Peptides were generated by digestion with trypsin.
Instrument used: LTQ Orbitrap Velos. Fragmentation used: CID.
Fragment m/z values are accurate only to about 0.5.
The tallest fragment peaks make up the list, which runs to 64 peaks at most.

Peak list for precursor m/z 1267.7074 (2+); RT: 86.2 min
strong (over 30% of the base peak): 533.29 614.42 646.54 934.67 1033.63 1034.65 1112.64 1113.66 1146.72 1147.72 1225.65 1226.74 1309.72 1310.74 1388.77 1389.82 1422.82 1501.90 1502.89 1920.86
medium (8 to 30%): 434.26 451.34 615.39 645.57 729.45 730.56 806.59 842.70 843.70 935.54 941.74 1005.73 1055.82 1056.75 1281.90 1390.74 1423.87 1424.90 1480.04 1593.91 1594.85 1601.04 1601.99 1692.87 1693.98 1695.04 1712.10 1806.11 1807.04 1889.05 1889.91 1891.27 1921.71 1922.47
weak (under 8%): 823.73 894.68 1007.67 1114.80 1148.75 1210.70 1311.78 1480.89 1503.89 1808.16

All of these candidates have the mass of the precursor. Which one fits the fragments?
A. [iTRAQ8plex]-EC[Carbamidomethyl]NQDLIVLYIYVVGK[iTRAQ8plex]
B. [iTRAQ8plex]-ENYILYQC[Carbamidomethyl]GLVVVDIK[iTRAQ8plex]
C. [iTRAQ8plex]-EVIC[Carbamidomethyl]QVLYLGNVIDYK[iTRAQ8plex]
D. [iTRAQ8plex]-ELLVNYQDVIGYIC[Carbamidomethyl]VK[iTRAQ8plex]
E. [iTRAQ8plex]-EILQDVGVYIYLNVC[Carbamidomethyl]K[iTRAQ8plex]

[iTRAQ8plex]-EVIC[Carbamidomethyl]QVLYLGNVIDYK[iTRAQ8plex], labeled C. Looking at matched b and y ions, we get 3 for A, 4 for B, 26 for C, 4 for D and 2 for E.

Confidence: near certain
Assigned peaks: 434.26: b1, 451.34: y1, 533.29: b2, 614.42: y2, 615.39: y2+i, 646.54: b3, 729.45: y3, 730.56: y3+i, 806.59: b4, 842.70: y4, 843.70: y4+i, 934.67: b5, 935.54: b5+i, 941.74: y5, 1005.73: a6, 1033.63: b6, 1034.65: b6+i, 1055.82: y6, 1112.64: y7, 1113.66: y7+i, 1146.72: b7, 1147.72: b7+i, 1225.65: y8, 1226.74: y8+i, 1309.72: b8, 1310.74: b8+i, 1388.77: y9, 1389.82: y9+i, 1422.82: b9, 1423.87: b9+i, 1501.90: y10, 1502.89: y10+i, 1593.91: b11, 1601.04: y11, 1692.87: b12, 1693.98: b12+i, 1806.11: b13, 1889.05: y13